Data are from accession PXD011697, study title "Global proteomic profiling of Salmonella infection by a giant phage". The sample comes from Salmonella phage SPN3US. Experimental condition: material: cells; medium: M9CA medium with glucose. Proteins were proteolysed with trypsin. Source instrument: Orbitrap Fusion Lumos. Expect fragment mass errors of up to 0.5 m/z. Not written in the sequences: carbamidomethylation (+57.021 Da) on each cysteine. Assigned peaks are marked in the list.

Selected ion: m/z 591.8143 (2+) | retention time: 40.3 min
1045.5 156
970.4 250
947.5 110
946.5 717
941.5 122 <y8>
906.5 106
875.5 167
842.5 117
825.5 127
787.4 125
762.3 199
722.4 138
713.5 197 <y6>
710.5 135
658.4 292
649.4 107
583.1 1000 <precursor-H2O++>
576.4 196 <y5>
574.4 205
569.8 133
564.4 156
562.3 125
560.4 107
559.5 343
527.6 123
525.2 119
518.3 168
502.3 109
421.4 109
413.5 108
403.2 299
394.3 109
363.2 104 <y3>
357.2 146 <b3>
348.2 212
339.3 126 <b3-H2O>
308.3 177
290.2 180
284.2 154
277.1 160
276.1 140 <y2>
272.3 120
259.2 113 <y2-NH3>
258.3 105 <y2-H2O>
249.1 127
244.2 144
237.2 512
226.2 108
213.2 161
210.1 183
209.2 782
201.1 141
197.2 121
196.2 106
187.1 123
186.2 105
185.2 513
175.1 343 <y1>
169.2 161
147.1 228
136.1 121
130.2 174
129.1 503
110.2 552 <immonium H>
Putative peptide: QLDLHNVSTR, probability 99%
PTMs: none | Precursor mass error: -1.0 ppm | Matched intensity: 23% | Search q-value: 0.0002 | Order not shown by the fragments: Q1-L2, N6-V7